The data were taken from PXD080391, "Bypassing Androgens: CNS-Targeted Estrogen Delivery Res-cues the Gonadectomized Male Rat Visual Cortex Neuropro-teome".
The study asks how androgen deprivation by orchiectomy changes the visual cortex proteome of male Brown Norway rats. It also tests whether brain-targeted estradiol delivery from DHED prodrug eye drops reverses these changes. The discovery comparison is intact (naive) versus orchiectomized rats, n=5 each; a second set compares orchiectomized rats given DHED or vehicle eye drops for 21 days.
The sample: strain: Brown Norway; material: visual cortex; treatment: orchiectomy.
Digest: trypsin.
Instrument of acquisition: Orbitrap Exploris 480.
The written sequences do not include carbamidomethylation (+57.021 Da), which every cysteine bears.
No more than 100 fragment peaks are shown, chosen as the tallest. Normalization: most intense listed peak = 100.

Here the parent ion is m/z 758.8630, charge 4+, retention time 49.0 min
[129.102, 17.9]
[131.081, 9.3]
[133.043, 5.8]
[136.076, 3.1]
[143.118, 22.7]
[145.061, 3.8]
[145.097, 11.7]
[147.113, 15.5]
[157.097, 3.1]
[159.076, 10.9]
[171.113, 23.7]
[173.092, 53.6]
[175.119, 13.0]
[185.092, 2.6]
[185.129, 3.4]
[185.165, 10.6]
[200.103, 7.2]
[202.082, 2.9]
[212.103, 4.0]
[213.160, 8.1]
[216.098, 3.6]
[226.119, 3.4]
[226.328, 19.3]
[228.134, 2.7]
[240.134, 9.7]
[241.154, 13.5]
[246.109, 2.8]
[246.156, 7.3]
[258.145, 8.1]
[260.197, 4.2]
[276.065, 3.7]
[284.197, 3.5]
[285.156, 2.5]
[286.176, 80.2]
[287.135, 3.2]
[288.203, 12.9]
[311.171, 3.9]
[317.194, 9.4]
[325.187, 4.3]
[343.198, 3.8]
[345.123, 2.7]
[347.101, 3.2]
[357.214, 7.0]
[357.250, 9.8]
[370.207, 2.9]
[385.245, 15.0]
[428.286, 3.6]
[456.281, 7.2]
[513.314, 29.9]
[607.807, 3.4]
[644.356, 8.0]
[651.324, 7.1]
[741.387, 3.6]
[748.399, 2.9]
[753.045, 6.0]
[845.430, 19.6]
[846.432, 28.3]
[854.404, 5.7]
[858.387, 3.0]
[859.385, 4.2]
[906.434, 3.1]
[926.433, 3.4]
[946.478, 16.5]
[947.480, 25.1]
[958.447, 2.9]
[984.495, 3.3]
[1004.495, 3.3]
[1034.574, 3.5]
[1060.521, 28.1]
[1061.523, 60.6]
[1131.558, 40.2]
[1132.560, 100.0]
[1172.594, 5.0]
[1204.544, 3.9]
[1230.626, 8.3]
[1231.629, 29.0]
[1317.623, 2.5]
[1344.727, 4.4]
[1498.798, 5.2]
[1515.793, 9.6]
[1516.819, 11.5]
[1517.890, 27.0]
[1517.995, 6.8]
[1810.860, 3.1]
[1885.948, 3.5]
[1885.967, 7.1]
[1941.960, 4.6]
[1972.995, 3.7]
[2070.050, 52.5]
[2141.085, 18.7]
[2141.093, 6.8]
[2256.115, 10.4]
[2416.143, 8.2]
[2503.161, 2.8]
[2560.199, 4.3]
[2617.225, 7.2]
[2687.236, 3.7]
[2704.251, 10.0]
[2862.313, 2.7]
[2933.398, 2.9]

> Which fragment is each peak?
y1 +K at 147.113 | y2 +I at 260.197 | y15 at 1885.967 | y16 +S at 1972.995 | y17 +P at 2070.050 | y18 +A at 2141.085 | y19 +D at 2256.115 | y20 +C at 2416.143 | y21 +S at 2503.161 | y22 +G at 2560.199 | y23 +G at 2617.225 | y24 +S at 2704.251 | y26 +SA at 2862.313 | b2 +VA at 171.113 | b3 +S at 258.145 | y1-H2O at 129.102 | y24-NH3 at 2687.236 | b3-H2O at 240.134 | b4-H2O at 311.171 | a2 at 143.118 | imm(C(cam)) at 133.043 | imm(Y) at 136.076

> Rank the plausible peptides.
VASASGGSCDAPSPFNHRPGRPYCPFIK (prob. 98%)

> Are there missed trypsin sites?
None were missed.